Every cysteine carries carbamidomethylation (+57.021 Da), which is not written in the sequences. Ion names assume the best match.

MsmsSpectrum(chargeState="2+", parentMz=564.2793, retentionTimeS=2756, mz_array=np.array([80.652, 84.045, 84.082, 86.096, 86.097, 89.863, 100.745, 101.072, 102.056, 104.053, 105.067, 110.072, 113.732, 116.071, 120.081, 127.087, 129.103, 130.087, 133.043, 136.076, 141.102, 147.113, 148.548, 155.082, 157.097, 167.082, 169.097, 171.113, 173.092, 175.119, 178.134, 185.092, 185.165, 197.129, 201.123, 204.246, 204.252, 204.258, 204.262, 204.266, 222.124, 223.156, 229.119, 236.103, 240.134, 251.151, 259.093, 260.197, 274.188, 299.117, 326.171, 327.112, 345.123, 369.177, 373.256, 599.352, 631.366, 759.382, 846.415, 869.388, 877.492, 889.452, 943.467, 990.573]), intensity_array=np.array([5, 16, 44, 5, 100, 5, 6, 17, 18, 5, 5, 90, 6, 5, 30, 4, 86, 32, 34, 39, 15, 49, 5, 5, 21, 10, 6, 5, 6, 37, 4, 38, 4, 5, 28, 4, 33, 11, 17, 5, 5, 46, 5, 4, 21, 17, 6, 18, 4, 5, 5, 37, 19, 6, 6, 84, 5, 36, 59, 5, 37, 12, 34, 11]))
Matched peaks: 84.045: imm. E-H2O | 102.056: imm. E | 133.043: imm. C(cam) | 157.097: a(2) | 167.082: b(2)-H2O | 175.119: y(1) | 185.092: b(2) | 274.188: y(2) | 326.171: int. PEV | 327.112: int. PSC-H2O | 345.123: int. PSC | 369.177: b(4) | 373.256: y(3) | 599.352: y(5) | 759.382: y(6) | 846.415: y(7) | 943.467: y(8)
Putative peptide: (ac)-AAPSCPEVVR (99%)
Modified residues: acetylation on the N-terminus; Elemental formula: C47H78N14O16S; Share of listed intensity explained: 34%; Precursor neutral mass: 1126.544 Da; Stretches of unproven order: A1-A2, P6-E7

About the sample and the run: The digestion used trypsin. Instrument | Q Exactive.